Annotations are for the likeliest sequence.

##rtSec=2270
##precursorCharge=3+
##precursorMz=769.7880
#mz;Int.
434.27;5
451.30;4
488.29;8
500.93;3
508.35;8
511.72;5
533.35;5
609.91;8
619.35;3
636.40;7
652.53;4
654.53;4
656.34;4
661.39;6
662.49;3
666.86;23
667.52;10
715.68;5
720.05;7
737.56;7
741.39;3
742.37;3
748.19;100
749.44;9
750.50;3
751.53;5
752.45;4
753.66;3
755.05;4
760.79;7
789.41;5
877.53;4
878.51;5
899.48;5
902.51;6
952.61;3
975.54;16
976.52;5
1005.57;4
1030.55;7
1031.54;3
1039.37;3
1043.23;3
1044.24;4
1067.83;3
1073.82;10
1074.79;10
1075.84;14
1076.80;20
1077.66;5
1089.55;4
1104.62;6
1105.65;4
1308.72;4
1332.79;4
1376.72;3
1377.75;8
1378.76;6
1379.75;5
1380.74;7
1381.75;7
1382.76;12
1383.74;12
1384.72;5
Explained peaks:
y1	451.30
y3	652.53
y5	878.51
y6	975.54
y6^2+	488.29
y7	1089.55
y12^2+	952.61
b2	533.35
b6^2+	609.91
b7	1332.79
b7^2+	666.86
b8^2+	715.68
b4-NH3	1005.57
y6 isotope	976.52
Candidates: {"[TMTpro]-VEGK[TMTpro]PVNPPESNK[TMTpro]": 0.99}
Mass error: +0.3 ppm
Explained intensity: 20%
Bonds covered: 7 of 12
Source protein: Trafficking protein particle complex subunit 9 (TRAPPC9, Q96Q05)
Order not shown by the fragments: G3-V6, P9-E10, S11-N12

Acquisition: The analysed material came from Homo sapiens. The sample: material: retina (macular punch inferior to fovea); mixed in multiplex: post-mortem interval 12 h and 18 h, 7 donors; fraction: high pH fraction 24% acetonitrile. Protease for the digest: trypsin. Note that the data were acquired on Orbitrap Eclipse with CID fragmentation. Fragment m/z values are accurate only to about 0.5.